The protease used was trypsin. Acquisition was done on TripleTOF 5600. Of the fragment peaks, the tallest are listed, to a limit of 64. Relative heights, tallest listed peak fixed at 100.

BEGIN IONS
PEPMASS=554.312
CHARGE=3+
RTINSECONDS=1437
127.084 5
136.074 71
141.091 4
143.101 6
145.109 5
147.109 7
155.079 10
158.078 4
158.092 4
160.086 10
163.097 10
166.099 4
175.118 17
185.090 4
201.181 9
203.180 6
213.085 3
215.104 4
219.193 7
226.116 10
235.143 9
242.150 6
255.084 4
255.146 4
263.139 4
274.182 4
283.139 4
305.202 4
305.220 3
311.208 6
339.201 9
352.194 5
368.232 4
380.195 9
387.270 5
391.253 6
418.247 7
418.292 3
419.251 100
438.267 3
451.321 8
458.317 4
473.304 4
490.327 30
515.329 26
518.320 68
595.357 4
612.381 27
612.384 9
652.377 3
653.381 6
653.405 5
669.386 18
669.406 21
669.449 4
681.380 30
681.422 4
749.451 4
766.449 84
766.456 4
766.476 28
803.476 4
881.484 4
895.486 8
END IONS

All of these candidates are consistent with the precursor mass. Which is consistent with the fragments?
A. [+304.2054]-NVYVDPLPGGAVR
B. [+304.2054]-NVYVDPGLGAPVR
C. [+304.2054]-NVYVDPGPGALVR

The answer is C, [+304.2054]-NVYVDPGPGALVR.

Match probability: 99%
Assignments: 136.074 is Imm-Y, 158.092 is y1-NH3, 175.118 is y1, 185.090 is DP-CO internal, 213.085 is DP internal, 215.104 is VD internal, 226.116 is PGA internal, 235.143 is VY-CO internal, 242.150 is GAL internal, 263.139 is VY internal, 274.182 is y2, 283.139 is GPGA internal, 339.201 is PGAL internal, 380.195 is PGPGA internal, 387.270 is y3, 391.253 is a1, 419.251 is b1, 438.267 is PGALV internal, 458.317 is y4, 490.327 is a2, 515.329 is y5, 518.320 is b2, 595.357 is y6-NH3, 612.381 is y6, 652.377 is y7-NH3, 653.381 is a3, 669.406 is y7, 681.380 is b3, 766.456 is y8, 881.484 is y9, 895.486 is b5